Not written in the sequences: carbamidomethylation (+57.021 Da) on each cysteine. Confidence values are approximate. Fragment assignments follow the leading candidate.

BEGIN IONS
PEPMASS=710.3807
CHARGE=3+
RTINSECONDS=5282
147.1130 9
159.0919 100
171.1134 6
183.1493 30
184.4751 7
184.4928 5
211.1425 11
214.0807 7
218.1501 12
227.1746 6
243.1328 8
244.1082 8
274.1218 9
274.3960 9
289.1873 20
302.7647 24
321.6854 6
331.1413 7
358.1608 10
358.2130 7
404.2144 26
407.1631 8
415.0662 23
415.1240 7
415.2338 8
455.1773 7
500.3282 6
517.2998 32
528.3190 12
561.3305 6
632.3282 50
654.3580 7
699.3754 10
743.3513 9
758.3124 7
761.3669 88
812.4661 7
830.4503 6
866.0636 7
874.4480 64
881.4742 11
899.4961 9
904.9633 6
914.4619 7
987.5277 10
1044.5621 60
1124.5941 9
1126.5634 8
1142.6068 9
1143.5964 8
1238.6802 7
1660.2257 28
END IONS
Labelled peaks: 147.1130 = y1 +K | 218.1501 = y2 +A | 289.1873 = y3 +A | 404.2144 = y4 +D | 517.2998 = y5 +I | 632.3282 = y6 +D | 761.3669 = y7 +E | 874.4480 = y8 +L | 987.5277 = y9 +L | 1044.5621 = y10 +G | 211.1425 = b2 +PI | 358.2130 = b3 +F | 415.2338 = b4 +G | 528.3190 = b5 +L | 699.3754 = b7 +NG | 812.4661 = b8 +L | 899.4961 = b9 +S | 1142.6068 = b11 +WG | 743.3513 = y7-18 | 1124.5941 = b11-18 | 183.1493 = a2 | 171.1134 = GL internal | 227.1746 = LL internal | 243.1328 = LE internal | 244.1082 = WG internal | 331.1413 = SWG internal | 358.1608 = LED internal | 159.0919 = imm. W
Peptide: PIFGLNGLSWGLLEDIDAAK [99%]
PTMs: none | Molecular formula: C99H153N23O29 | Calculated mass: 2128.1205 Da | Precursor mass error: -0.1 ppm | Matched intensity: 74% | Precursor neutral mass: 2128.120 Da | Order not fixed by the main ion series: P1-I2, N6-G7

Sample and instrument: Sampled organism(s): Drosophila melanogaster. Recorded for this sample: material: flight muscle. The proteins were cleaved with trypsin. The instrument was Q Exactive HF, and the fragmentation method was HCD.